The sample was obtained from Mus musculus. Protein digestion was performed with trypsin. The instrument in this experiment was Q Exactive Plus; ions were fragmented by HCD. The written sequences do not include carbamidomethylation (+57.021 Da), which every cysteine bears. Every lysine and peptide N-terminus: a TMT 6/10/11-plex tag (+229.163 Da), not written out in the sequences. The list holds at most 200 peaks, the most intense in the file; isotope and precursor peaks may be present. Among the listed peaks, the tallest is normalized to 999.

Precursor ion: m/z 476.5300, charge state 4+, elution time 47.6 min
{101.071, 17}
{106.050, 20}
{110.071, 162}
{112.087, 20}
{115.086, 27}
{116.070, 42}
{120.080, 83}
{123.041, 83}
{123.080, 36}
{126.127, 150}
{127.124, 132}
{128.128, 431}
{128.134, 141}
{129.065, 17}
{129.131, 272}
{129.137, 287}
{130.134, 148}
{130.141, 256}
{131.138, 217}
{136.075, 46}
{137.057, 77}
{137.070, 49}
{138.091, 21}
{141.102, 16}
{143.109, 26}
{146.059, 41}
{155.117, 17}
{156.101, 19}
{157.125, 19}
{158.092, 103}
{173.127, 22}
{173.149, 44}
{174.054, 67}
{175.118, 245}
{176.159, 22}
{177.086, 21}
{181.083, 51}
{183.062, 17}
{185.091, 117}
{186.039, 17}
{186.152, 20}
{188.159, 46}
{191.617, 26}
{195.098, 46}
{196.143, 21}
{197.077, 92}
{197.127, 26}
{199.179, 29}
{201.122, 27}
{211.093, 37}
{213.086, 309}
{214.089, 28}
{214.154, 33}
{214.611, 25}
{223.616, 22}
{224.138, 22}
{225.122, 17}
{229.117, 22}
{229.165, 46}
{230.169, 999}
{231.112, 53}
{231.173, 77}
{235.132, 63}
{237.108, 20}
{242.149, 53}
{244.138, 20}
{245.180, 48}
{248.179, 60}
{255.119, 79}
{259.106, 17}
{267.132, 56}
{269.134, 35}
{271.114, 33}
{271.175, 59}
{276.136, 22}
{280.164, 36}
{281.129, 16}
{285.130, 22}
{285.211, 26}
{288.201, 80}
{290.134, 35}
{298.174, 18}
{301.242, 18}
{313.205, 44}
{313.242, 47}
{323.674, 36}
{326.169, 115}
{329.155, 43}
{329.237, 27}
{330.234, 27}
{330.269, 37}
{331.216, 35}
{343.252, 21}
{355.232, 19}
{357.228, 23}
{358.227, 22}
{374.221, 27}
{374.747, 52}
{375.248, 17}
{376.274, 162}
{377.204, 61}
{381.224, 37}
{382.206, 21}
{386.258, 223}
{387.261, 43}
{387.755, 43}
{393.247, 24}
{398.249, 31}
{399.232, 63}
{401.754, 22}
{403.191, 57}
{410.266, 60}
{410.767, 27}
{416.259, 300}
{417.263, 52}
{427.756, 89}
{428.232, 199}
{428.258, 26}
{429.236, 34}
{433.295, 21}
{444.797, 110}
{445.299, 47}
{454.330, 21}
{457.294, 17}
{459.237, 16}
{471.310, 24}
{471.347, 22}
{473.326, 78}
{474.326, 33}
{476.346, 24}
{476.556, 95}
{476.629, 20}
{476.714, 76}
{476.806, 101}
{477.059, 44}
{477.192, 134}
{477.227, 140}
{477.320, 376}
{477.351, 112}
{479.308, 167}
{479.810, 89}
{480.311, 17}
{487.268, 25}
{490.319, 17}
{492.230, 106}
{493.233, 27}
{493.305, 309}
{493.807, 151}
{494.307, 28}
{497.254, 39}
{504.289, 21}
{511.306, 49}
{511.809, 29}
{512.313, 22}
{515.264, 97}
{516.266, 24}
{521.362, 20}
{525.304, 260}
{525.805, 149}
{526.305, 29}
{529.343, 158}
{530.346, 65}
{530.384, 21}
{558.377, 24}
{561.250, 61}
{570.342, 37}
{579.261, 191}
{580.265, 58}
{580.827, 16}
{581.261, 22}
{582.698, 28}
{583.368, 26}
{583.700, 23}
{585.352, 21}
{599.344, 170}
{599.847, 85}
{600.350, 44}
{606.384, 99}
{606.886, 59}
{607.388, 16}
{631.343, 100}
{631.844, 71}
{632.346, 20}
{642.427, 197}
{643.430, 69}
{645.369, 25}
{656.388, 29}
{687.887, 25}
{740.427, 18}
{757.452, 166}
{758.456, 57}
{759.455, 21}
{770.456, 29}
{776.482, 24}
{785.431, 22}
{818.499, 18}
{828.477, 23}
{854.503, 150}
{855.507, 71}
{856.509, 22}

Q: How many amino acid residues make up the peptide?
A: Length: 12 residues.

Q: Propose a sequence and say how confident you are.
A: M(ox)N(deam)SIKPDLIQLR
Posterior probability: 99%

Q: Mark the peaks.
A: 230.169 is whole tag; 128.128 is reporter ion; 416.259 is y(3); 129.137 is reporter ion; 129.131 is reporter ion; 525.304 is b(5) 2+; 130.141 is reporter ion; 175.118 is y(1); 131.138 is reporter ion; 428.232 is b(2)-CH4SO; 642.427 is y(5); 579.261 is b(3); 757.452 is y(6); 529.343 is y(4); 126.127 is reporter ion; 854.503 is y(7); 525.805 is b(5) 2+ M+1; 130.134 is reporter ion; 128.134 is reporter ion; 127.124 is reporter ion; 326.169 is internal PDL; 492.230 is b(2); 158.092 is y(1)-NH3; 631.343 is b(7) 2+; 606.384 is y(8) 2+; 515.264 is b(3)-CH4SO; 427.756 is y(7) 2+; 288.201 is y(2); 231.173 is whole tag M+1; 631.844 is b(7) 2+ M+1; 855.507 is y(7) M+1; 643.430 is y(5) M+1; 530.346 is y(4) M+1; 399.232 is y(3)-NH3; 377.204 is b(1); 561.250 is b(3)-H2O; 271.175 is y(2)-NH3; 606.886 is y(8) 2+ M+1; 580.265 is b(3) M+1; 758.456 is y(6) M+1; 417.263 is y(3) M+1; 313.205 is y(5)-NH3 2+; 570.342 is internal KPD; 429.236 is b(2)-CH4SO M+1; 398.249 is y(3)-H2O; 526.305 is b(5) 2+ M+2; 493.233 is b(2) M+1; 428.258 is y(7) 2+ M+1; 687.887 is b(8) 2+; 516.266 is b(3)-CH4SO M+1; 558.377 is internal SIK; 856.509 is y(7) M+2; 759.455 is y(6) M+2; 632.346 is b(7) 2+ M+2; 112.087 is immonium R-NH3; 355.232 is internal LIQ; 740.427 is y(6)-NH3; 101.071 is immonium Q; 607.388 is y(8) 2+ M+2

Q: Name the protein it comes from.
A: Phosphatidylinositol 3-kinase regulatory subunit gamma (Pik3r3, Q64143), residues 295 to 306; the same sequence is also encoded elsewhere (other genes: 3).

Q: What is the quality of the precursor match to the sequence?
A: The computed m/z is 476.5326; the error is therefore -5.5 ppm.

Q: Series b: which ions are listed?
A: b1, b2, b3, b5, b7 and b8.

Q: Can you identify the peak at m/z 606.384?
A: m/z 606.384 is y(8) 2+: the last 8 residues (KPDLIQLR), charge 2+.